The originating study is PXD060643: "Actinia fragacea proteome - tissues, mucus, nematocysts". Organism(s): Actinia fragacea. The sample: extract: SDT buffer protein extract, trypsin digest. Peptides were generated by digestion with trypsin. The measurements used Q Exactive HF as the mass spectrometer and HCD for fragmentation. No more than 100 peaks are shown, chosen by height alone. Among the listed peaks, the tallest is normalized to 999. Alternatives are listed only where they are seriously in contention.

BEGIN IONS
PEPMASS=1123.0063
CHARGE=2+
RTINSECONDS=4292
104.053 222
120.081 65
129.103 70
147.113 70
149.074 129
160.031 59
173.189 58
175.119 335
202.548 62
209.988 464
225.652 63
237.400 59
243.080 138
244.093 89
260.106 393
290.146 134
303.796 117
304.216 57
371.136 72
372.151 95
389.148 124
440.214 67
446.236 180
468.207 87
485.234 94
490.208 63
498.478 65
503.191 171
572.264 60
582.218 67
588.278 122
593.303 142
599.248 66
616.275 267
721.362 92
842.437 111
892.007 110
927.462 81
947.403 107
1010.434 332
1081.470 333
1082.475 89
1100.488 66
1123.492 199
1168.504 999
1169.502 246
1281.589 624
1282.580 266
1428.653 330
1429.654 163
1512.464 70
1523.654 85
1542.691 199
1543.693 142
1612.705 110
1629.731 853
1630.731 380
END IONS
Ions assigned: 175.119 -> y1 +R, 290.146 -> y2 +D, 446.236 -> y4 +GV, 593.303 -> y5 +F, 721.362 -> y6 +Q, 1010.434 -> y8 +C[Carbamidomethyl]E, 1081.470 -> y9 +A, 1168.504 -> y10 +S, 1281.589 -> y11 +L, 1428.653 -> y12 +F, 1542.691 -> y13 +N, 1629.731 -> y14 +S, 260.106 -> b2 +MQ, 389.148 -> b3 +E, 503.191 -> b4 +N, 616.275 -> b5 +I, 1612.705 -> y14-NH3, 243.080 -> b2-NH3, 371.136 -> b3-H2O, 599.248 -> b5-NH3, 588.278 -> a5, 244.093 -> int. EN, 372.151 -> int. QEN, 485.234 -> int. QENI, 104.053 -> M immonium, 120.081 -> F immonium, 1082.475 -> y9 M+1, 1169.502 -> y10 M+1, 1429.654 -> y12 M+1, 1543.693 -> y13 M+1, 1630.731 -> y14 M+1
Top hit: MQENISNFLSAC[Carbamidomethyl]EQFGVDR (confident, 99%)
Mods: carbamidomethylation on C12
Molecular formula: C94H145N27O33S2
Precursor neutral mass: 2243.998 Da
Peptide ends: one end was not made by the enzyme